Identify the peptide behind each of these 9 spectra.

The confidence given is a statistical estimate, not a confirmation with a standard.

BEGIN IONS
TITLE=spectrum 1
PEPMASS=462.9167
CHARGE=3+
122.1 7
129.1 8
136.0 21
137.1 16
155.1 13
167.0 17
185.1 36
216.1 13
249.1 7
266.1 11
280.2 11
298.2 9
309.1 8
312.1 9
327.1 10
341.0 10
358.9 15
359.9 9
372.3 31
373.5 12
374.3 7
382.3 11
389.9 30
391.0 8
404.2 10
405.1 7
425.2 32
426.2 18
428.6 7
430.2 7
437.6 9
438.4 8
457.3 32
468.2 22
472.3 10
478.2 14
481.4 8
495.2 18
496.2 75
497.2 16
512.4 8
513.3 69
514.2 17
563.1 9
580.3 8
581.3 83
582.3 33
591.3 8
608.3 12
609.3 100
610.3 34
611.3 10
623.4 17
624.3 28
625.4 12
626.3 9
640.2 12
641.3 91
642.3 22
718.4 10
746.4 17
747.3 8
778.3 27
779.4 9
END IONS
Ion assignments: y1 at 185.1 | y2 at 298.2 | y3 at 426.2 | y4 at 513.3 | y5 at 641.3 | y6 at 778.3 | y6(2+) at 389.9 | b3 at 425.2 | b4 at 496.2 | b5 at 609.3 | b6 at 746.4 | b8(2+) at 481.4 | y2-H2O at 280.2 | y4-H2O at 495.2 | y5-NH3 at 624.3 | b4-H2O at 478.2 | b5-H2O at 591.3 | b7-H2O(2+) at 428.6 | a4 at 468.2 | b4+i at 497.2 | y4+i at 514.2 | b5+i at 610.3 | y5-NH3+i at 625.4 | y5+i at 642.3 | b6+i at 747.3 | y6+i at 779.4
Ranked matches: {"R[Label:13C(6)15N(4)]EEAIHQSQLR[Label:13C(6)15N(4)]": "firm, 99%"}
Mods: a heavy SILAC label on R1 and a heavy SILAC label on R11; Protein match: Outer dense fiber protein 2 (ODF2, Q5BJF6)

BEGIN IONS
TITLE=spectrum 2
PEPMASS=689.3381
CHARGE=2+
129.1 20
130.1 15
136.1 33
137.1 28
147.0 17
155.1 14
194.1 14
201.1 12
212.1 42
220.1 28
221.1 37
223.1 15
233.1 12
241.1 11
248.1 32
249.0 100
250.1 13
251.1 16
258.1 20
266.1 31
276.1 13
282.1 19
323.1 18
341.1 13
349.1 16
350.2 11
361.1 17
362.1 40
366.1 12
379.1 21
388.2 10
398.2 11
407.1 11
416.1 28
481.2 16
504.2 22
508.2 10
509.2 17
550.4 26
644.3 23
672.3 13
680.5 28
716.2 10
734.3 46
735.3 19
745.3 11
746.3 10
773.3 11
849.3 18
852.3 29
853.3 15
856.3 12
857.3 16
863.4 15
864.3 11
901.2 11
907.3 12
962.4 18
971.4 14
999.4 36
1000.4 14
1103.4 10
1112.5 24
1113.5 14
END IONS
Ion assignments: y1 at 155.1 | y2 at 212.1 | y3 at 341.1 | y4 at 504.2 | y7 at 852.3 | y8 at 999.4 | y9 at 1112.5 | b2 at 266.1 | b3 at 379.1 | y2-H2O at 194.1 | y3-H2O at 323.1 | b2-H2O at 248.1 | b2-NH3 at 249.0 | b3-H2O at 361.1 | b3-NH3 at 362.1 | b4-H2O at 508.2 | b4-NH3 at 509.2 | b7-H2O at 856.3 | b7-NH3 at 857.3 | b5-NH3 or y6-NH3 at 672.3 | parent-H2O(2+) at 680.5 | Y immonium at 136.1 | y7+i at 853.3 | y8+i at 1000.4 | y9+i at 1113.5
Ranked matches: {"QHLFYGQYEGK[Label:13C(6)15N(2)]": "firm, 99%"}
Mods: a heavy SILAC label on K11; Protein match: Importin-9 (IPO9, Q96P70)

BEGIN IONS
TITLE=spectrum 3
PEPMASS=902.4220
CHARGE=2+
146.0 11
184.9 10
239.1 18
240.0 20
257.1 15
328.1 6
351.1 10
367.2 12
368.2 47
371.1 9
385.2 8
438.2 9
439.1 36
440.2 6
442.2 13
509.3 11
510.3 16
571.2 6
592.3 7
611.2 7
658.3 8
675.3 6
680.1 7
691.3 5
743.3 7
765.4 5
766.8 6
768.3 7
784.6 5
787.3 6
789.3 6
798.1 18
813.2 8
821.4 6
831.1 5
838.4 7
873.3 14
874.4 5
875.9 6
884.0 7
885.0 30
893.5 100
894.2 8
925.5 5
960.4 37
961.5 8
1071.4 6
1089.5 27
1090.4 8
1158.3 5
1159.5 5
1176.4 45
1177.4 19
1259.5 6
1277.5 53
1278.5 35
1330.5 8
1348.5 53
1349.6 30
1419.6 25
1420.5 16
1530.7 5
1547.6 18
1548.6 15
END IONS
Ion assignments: y1 at 184.9 | y3 at 371.1 | y4 at 442.2 | y5 at 571.2 | y6 at 658.3 | y8 at 873.3 | y9 at 960.4 | y10 at 1089.5 | y11 at 1176.4 | y12 at 1277.5 | y13 at 1348.5 | y14 at 1419.6 | y15 at 1547.6 | y16(2+) at 838.4 | b2 at 257.1 | b3 at 385.2 | y7-H2O at 768.3 | y10-H2O at 1071.4 | y11-H2O at 1158.3 | y12-H2O at 1259.5 | y13-H2O at 1330.5 | y15-NH3 at 1530.7 | y15-H2O(2+) at 765.4 | b2-H2O at 239.1 | b2-NH3 at 240.0 | b3-H2O at 367.2 | b3-NH3 at 368.2 | b4-H2O at 438.2 | b4-NH3 at 439.1 | b5-H2O at 509.3 | b5-NH3 at 510.3 | b6-NH3 at 611.2 | parent-H2O(2+) at 893.5 | b4-NH3+i at 440.2 | y8+i at 874.4 | y9+i at 961.5 | y10+i at 1090.4 | y11+i at 1177.4 | y12+i at 1278.5 | y13+i at 1349.6 | y14+i at 1420.5 | y15+i at 1548.6
Ranked matches: {"QQQAATSESSQSEASVR[Label:13C(6)15N(4)]": "firm, 99%"}
Mods: a heavy SILAC label on R17; Protein match: E3 ubiquitin-protein ligase HUWE1 (HUWE1, Q7Z6Z7)

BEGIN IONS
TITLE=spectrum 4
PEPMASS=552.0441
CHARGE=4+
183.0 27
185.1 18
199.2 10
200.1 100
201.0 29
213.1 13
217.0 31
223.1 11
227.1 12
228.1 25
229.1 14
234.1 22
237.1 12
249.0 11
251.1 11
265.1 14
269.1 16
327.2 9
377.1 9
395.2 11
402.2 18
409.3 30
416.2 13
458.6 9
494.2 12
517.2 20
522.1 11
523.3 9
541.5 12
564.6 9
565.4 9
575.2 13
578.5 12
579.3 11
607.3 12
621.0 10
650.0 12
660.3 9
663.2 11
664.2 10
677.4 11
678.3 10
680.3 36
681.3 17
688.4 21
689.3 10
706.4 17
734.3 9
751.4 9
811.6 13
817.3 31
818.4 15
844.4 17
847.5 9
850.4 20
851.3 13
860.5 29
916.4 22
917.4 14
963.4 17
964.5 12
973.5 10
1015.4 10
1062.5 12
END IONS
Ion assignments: y2 at 269.1 | y3 at 416.2 | y4 at 517.2 | y5 at 680.3 | y6 at 817.3 | y6(2+) at 409.3 | y7 at 916.4 | y8 at 1015.4 | y13(2+) at 811.6 | b2 at 228.1 | b3 at 327.2 | y2-H2O at 251.1 | a2 at 200.1 | y5+i at 681.3 | y6+i at 818.4 | y7+i at 917.4
Ranked matches: {"NLVEQHIQDIVVHYTFNK[Label:13C(6)15N(2)]": "firm, 99%"}
Mods: a heavy SILAC label on K18; Protein match: Dolichyl-diphosphooligosaccharide--protein glycosyltransferase subunit 1 (RPN1, P04843)

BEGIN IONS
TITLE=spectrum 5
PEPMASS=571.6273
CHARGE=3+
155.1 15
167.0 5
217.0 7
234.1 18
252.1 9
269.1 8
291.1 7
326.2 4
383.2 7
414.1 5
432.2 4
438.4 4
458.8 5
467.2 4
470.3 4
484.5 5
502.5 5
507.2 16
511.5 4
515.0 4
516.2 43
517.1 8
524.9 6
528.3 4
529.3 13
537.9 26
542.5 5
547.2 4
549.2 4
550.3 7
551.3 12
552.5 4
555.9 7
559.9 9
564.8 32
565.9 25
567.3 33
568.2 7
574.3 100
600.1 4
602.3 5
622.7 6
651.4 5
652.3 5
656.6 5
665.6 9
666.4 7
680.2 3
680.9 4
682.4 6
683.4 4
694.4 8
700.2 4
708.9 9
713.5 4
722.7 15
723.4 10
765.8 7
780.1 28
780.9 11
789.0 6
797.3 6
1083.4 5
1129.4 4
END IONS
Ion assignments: y1 at 155.1 | y2 at 269.1 | y3 at 326.2 | y4 at 383.2 | y5 at 470.3 | y6 at 567.3 | y7 at 682.4 | b4 at 547.2 | b8(2+) at 458.8 | b9(2+) at 516.2 | b12(2+) at 665.6 | b13(2+) at 694.4 | b14(2+) at 722.7 | b15(2+) at 780.1 | y6-H2O at 549.2 | y6-NH3 at 550.3 | b4-H2O at 529.3 | b10-H2O(2+) at 564.8 | a2 or y2-NH3 at 252.1 | y6+i at 568.2
Ranked matches: {"R[Label:13C(6)15N(4)]ITR[Label:13C(6)15N(4)]PGNTDDPSGGNK[Label:13C(6)15N(2)]": "firm, 99%"}
Mods: a heavy SILAC label on R1, a heavy SILAC label on R4 and a heavy SILAC label on K16; Protein match: Heterogeneous nuclear ribonucleoprotein L-like (HNRNPLL, Q8WVV9)

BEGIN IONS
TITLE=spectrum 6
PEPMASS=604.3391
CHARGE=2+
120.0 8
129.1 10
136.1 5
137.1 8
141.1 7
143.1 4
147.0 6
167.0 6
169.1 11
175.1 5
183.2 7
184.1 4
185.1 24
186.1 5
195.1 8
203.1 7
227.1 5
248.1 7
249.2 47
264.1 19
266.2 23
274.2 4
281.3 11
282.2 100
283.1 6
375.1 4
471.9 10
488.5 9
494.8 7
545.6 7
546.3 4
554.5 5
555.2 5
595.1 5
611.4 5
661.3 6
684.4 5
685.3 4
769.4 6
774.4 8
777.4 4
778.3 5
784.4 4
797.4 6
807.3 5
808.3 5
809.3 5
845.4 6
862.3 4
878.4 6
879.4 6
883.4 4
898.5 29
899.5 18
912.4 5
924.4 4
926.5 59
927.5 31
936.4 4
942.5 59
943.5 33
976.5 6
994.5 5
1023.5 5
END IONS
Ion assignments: y1 at 185.1 | y2 at 282.2 | y5 at 611.4 | y6 at 774.4 | y7 at 845.4 | y8 at 942.5 | y8(2+) at 471.9 | b2 at 266.2 | b6 at 684.4 | b7 at 797.4 | b8 at 926.5 | b9 at 1023.5 | y1-H2O at 167.0 | y2-H2O at 264.1 | y8-H2O at 924.4 | b2-H2O at 248.1 | b2-NH3 at 249.2 | a7 at 769.4 | a8 at 898.5 | Y immonium at 136.1 | b8+i at 927.5 | y8+i at 943.5
Ranked matches: {"VR[Label:13C(6)15N(4)]PAYSLEPR[Label:13C(6)15N(4)]": "firm, 99%"}
Mods: a heavy SILAC label on R2 and a heavy SILAC label on R10; Protein match: RNA-binding protein 15 (RBM15, Q96T37)

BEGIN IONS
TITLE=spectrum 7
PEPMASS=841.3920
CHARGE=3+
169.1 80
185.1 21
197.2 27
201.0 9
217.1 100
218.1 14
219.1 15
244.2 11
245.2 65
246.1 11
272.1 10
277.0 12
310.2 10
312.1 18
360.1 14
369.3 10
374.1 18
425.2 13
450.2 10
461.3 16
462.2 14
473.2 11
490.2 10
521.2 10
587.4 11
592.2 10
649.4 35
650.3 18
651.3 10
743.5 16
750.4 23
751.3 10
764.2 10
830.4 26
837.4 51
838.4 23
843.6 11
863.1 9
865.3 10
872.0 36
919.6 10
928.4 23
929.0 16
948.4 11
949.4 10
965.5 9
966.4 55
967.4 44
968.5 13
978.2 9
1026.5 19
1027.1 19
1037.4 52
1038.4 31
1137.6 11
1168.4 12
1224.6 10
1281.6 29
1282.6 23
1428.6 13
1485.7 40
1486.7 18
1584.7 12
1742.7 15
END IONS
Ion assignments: y1 at 185.1 | y3 at 461.3 | y4 at 592.2 | y5 at 649.4 | y6 at 750.4 | y7 at 837.4 | y8 at 966.4 | y9 at 1037.4 | y10 at 1168.4 | b2 at 219.1 | b5 at 490.2 | b13 at 1485.7 | b13(2+) at 743.5 | b15(2+) at 843.6 | y8-H2O at 948.4 | b2-H2O at 201.0 | b17-H2O(2+) at 928.4 | y5+i at 650.3 | y6+i at 751.3 | y7+i at 838.4 | y9+i at 1038.4 | b13+i at 1486.7
Ranked matches: {"FATGITPFEFENMAESTGMYLR[Label:13C(6)15N(4)]": "firm, 99%"}
Mods: a heavy SILAC label on R22; Protein match: Zinc finger CCHC domain-containing protein 8 (ZCCHC8, Q6NZY4)

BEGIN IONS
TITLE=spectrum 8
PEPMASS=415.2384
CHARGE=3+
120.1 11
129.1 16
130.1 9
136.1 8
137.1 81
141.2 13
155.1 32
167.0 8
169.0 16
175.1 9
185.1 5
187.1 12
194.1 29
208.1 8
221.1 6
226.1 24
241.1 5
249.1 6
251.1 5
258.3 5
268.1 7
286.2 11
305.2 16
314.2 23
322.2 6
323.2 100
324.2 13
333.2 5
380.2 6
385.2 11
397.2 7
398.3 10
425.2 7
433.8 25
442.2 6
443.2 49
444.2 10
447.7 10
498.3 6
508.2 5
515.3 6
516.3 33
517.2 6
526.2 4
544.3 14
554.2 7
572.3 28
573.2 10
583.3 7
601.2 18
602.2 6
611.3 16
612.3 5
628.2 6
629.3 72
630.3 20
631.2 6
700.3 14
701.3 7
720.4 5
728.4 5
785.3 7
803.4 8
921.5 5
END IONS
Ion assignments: y1 at 155.1 | y2 at 226.1 | y3 at 323.2 | y5 at 516.3 | b2 at 314.2 | b3 at 443.2 | b4 at 572.3 | b5 at 629.3 | b6 at 728.4 | b7 at 785.3 | b8 at 921.5 | y1-H2O at 137.1 | y2-H2O at 208.1 | y3-H2O at 305.2 | y4-NH3 at 442.2 | b3-H2O at 425.2 | b4-H2O at 554.2 | b5-H2O at 611.3 | a2 at 286.2 | a4 at 544.3 | F immonium at 120.1 | b3+i at 444.2 | y5+i at 517.2 | b4+i at 573.2 | b5-H2O+i at 612.3 | b5+i at 630.3
Ranked matches: {"R[Label:13C(6)15N(4)]FEEGVGK[Label:13C(6)15N(2)]PAK[Label:13C(6)15N(2)]": "firm, 99%"}
Mods: a heavy SILAC label on R1, a heavy SILAC label on K8 and a heavy SILAC label on K11; Protein match: Exocyst complex component 8 (EXOC8, Q8IYI6)

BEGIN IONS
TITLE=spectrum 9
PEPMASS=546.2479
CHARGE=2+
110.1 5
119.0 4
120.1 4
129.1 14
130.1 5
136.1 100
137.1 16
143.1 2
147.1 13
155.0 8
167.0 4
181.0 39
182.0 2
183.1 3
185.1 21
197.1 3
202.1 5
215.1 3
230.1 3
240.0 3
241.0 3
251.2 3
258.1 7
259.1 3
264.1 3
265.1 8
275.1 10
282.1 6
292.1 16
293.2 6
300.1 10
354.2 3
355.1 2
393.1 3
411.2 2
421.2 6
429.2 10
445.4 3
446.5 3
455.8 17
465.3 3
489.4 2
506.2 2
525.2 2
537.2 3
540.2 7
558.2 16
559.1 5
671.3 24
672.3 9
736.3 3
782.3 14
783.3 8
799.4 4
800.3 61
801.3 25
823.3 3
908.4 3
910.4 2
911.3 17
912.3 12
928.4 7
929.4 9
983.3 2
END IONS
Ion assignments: y1 at 185.1 | y2 at 300.1 | y3 at 429.2 | y4 at 558.2 | y5 at 671.3 | y6 at 800.3 | y7 at 928.4 | b2 at 292.1 | b3 at 421.2 | y2-H2O at 282.1 | y3-H2O at 411.2 | y4-H2O at 540.2 | y6-H2O at 782.3 | y7-H2O at 910.4 | y7-NH3 at 911.3 | y7-H2O(2+) at 455.8 | b2-NH3 at 275.1 | a2 at 264.1 | a3 at 393.1 | parent-H2O(2+) at 537.2 | y4+i at 559.1 | y5+i at 672.3 | y6-H2O+i at 783.3 | y6+i at 801.3 | y7-NH3+i at 912.3
Ranked matches: {"YQEIEEDR[Label:13C(6)15N(4)]": "firm, 99%"}
Mods: a heavy SILAC label on R8; Protein match: Coiled-coil domain-containing protein 9 (CCDC9, Q9Y3X0)

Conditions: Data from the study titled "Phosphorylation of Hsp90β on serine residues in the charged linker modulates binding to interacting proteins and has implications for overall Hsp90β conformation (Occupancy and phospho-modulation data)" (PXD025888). Sample source (organism): Homo sapiens. MS used: Orbitrap Fusion. Fragments were measured at unit resolution, so match them within 0.5 m/z.